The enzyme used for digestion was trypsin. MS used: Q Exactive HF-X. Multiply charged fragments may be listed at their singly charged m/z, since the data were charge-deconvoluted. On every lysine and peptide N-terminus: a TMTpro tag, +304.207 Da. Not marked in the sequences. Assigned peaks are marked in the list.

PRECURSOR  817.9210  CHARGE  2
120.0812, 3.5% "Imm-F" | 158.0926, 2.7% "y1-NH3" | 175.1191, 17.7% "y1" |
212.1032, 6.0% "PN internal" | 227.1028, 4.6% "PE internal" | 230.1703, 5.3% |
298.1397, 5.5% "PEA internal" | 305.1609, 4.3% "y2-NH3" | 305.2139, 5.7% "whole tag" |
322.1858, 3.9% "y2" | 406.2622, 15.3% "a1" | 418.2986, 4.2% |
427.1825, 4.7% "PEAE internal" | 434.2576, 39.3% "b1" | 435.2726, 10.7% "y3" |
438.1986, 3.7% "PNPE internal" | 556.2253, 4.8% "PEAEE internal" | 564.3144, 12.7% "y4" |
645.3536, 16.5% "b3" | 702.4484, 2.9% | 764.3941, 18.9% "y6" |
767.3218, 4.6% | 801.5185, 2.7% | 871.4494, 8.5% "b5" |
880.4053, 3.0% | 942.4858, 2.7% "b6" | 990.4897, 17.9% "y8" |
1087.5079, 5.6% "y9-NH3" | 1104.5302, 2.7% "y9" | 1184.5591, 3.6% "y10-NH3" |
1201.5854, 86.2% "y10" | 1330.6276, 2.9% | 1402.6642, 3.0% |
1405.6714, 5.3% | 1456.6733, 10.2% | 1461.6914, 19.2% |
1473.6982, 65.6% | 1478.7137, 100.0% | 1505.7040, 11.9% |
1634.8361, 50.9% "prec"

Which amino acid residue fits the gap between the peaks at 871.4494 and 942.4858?
A residue mass of 71.0371, that of alanine (A), matches the observed gap of 71.0364.

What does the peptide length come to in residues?
It has 11 residues.

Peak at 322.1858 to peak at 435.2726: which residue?
Gap of 113.0868 observed, consistent with residue mass 113.0841 for leucine or isoleucine (L/I).

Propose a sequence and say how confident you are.
EPNPEAEELFR
Match confidence: firm
Next best: nothing close

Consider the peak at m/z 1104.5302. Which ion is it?
What appears at m/z 1104.5302 is y9, namely the last 9 residues (NPEAEELFR), charge 1+.